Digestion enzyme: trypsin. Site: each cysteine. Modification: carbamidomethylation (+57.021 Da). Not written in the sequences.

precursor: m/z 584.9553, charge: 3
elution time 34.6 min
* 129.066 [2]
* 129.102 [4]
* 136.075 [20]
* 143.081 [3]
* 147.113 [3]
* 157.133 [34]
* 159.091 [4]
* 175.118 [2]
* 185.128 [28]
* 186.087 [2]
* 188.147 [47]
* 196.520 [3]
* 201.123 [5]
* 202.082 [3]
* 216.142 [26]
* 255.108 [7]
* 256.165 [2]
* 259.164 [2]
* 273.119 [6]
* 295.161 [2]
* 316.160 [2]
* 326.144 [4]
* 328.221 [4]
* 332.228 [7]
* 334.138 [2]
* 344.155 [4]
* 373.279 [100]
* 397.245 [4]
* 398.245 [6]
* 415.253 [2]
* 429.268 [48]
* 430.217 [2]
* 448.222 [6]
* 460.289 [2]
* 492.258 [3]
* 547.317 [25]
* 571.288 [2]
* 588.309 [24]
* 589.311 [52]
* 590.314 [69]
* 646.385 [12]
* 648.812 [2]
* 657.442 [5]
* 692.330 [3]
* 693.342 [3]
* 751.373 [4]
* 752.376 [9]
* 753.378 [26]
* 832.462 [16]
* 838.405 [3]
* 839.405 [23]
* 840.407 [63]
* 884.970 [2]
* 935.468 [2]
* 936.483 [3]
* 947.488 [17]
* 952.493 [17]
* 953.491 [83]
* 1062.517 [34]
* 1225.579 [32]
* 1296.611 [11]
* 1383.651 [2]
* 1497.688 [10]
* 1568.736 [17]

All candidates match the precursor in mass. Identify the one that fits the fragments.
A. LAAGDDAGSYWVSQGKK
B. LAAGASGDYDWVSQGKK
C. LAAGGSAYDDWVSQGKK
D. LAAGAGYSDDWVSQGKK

C, sequence LAAGGSAYDDWVSQGKK.

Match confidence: 99%
Annotation:
1062.517,y9
157.133,a2
1225.579,y10
185.128,b2
547.317,y5
136.075,immonium Y
947.488,y8
1568.736,y15
832.462,y7
646.385,y6
1296.611,y11
1497.688,y14
332.228,y3
255.108,int. SQG-H2O
273.119,int. SQG
159.091,immonium W
129.102,y1-H2O
202.082,int. GGS
147.113,y1
692.330,y12++
648.812,y11++
256.165,b3
460.289,y4
186.087,int. AGG
1383.651,y12